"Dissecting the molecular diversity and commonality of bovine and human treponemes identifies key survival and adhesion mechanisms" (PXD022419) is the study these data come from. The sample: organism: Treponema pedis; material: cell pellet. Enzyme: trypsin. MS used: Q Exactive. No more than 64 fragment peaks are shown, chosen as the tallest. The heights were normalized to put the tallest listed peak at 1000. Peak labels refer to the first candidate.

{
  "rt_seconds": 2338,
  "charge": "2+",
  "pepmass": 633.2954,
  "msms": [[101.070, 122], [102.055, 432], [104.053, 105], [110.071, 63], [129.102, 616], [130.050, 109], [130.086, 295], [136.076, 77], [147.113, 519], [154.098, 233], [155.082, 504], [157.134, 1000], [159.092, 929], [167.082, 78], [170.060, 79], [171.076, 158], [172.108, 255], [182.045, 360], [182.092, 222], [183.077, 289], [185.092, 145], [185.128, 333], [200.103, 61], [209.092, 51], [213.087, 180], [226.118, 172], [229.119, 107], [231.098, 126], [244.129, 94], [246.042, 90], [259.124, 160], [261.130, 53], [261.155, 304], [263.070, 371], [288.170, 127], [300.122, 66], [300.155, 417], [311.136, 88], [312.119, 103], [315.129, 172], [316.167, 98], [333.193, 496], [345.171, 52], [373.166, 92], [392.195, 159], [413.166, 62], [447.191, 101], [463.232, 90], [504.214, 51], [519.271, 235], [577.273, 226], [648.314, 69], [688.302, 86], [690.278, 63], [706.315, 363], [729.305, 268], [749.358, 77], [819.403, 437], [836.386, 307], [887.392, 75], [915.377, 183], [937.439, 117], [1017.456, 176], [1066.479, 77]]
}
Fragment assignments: y1 (147.113) | y2 (333.193) | y3 (519.271) | y4 (648.314) | y5 (749.358) | y6 (836.386) | y7 (937.439) | y8 (1066.479) | b2 (200.103) | y1-H2O (129.102) | y1-NH3 (130.086) | y2-NH3 (316.167) | b2-H2O (182.092) | b2-NH3 (183.077) | b3-H2O (311.136) | b3-NH3 (312.119) | b4-NH3 (413.166) | b7-H2O (729.305) | b8-H2O (915.377) | a1 (101.070) | a2 (172.108) | E immonium (102.055) | W immonium (159.092)
First choice: QAETSTEWWK
Confidence: very strong, 99%
PTMs: none; Calculated mass: 1264.5724 Da; Precursor error: +3.0 ppm; Intensity explained: 43%; Bond coverage: 8 of 9; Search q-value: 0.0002; Neutral mass: 1264.576 Da; Residues the ladder does not order: Q1-A2